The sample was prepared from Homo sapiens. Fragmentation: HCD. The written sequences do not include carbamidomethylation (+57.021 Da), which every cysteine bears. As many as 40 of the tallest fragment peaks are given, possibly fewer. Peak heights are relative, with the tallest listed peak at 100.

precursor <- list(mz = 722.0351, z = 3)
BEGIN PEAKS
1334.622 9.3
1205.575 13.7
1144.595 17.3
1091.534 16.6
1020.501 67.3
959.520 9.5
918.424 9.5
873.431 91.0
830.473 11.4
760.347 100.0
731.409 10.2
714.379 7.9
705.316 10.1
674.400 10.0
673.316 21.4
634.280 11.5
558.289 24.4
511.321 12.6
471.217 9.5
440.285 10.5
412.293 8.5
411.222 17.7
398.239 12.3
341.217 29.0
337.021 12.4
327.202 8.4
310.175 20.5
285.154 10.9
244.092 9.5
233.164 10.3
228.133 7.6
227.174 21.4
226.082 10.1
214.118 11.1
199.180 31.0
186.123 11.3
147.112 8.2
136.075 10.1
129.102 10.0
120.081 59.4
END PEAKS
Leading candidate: ILNVAYGVENAFLSDFTYK
Match confidence: very high
PTMs: none | Elemental formula: C102H150N22O30 | Precursor error: -2.5 ppm | Intensity explained: 91% | Bond coverage: 16 of 18 | Protein: Dual specificity protein phosphatase 19 (DUSP19, Q8WTR2) | Location: 95-113 | Species: Homo sapiens | Observed mass: 2163.083 Da | Order not fixed by the main ion series: Y6-G7
Fragment annotation: 120.08 is imm(F); 129.10 is y1-H2O; 136.08 is imm(Y); 147.11 is y1; 186.12 is int. NV-CO; 199.18 is a2; 214.12 is int. NV; 226.08 is int. EN-H2O; 227.17 is b2; 228.13 is int. LN; 244.09 is int. EN; 285.15 is int. NVA; 310.18 is y2; 327.20 is int. LNV; 341.22 is b3; 398.24 is int. LNVA; 411.22 is y3; 412.29 is a4; 440.29 is b4; 511.32 is b5; 558.29 is y4; 673.32 is y5; 714.38 is b7-NH3; 731.41 is b7; 760.35 is y6; 830.47 is b8; 873.43 is y7; 959.52 is b9; 1020.50 is y8; 1091.53 is y9; 1144.60 is b11; 1205.58 is y10; 1334.62 is y11